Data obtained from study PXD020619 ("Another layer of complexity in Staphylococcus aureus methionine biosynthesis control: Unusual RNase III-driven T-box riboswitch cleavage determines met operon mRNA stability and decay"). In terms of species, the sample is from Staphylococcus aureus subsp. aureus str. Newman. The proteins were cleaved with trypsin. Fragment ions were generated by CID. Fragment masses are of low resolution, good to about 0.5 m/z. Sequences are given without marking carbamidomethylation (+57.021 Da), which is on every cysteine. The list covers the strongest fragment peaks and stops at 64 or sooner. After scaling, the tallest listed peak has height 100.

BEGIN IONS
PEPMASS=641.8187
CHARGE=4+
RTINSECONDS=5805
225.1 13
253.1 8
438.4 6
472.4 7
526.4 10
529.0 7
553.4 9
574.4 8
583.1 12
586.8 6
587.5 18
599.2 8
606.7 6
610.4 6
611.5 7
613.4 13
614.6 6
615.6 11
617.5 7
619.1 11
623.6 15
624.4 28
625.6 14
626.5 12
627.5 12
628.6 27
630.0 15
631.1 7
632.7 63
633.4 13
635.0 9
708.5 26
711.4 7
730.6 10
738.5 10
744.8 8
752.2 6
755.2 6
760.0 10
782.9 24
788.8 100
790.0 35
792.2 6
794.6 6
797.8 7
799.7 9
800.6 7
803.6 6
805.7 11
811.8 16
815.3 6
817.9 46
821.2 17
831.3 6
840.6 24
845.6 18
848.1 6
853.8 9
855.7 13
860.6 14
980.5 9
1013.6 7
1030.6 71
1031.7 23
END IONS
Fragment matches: 635.0 (y11 2+); 708.5 (y12 2+); 840.6 (y14 2+); 760.0 (y19 3+); 788.8 (y20 3+); 817.9 (y21 3+); 610.4 (b6); 738.5 (b7)
Candidates: {"LSSGK(+8.01)EQFTYFPNFFHQTGQGK(+8.01)": "near certain, 99%"}
Mods: a heavy SILAC label on K5 and a heavy SILAC label on K22; Calculated monoisotopic mass: 2563.2467 Da; Intensity explained: 24%; Bonds covered: 8 of 21; Organism: Staphylococcus aureus; Observed mass: 2563.246 Da